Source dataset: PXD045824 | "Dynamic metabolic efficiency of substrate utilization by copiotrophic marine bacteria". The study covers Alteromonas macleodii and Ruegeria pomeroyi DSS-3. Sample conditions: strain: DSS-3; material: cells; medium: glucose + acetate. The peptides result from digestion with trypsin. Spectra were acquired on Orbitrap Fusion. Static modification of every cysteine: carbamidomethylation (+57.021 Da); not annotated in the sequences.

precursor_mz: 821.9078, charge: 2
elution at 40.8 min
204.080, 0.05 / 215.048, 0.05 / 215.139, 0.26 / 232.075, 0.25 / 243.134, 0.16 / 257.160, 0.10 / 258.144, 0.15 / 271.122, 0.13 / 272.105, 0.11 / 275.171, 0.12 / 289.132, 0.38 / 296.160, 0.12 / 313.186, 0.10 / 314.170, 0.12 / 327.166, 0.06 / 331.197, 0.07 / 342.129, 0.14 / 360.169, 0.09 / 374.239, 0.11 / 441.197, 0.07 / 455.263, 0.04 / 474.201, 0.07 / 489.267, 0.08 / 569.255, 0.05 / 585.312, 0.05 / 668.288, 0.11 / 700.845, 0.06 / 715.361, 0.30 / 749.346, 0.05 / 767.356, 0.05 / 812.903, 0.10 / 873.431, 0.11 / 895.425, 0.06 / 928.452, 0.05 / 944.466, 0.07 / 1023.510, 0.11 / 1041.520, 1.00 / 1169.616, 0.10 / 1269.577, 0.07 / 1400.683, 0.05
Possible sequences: {"EIACKPAGTPEDVQK": 0.99}
Modifications: only the fixed ones
Precursor error: -1.3 ppm
Share of listed intensity explained: 85%
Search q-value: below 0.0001
Protein: Malonyl CoA-acyl carrier protein transacylase (fabD, Q5LR55)
Measured neutral mass: 1641.801 Da
Stretches of unproven order: E1-I2, G8-T9, P10-E11, Q14-K15
Identified fragments: 275.171 -> y2; 374.239 -> y3; 489.267 -> y4; 715.361 -> y6; 873.431 -> y8; 944.466 -> y9; 1041.520 -> y10; 1169.616 -> y11; 585.312 -> y11^2; 1400.683 -> y13; 700.845 -> y13^2; 243.134 -> b2; 314.170 -> b3; 474.201 -> b4; 928.452 -> b9; 1269.577 -> b12; 257.160 -> y2-H2O; 258.144 -> y2-NH3; 1023.510 -> y10-H2O; 296.160 -> b3-H2O; 215.139 -> a2; 812.903 -> precursor-H2O^2; 204.080 -> int(AC-CO); 232.075 -> int(AC); 289.132 -> int(CK); 327.166 -> int(PAGT); 342.129 -> int(PED); 360.169 -> int(ACK); 441.197 -> int(PEDV); 569.255 -> int(PEDVQ)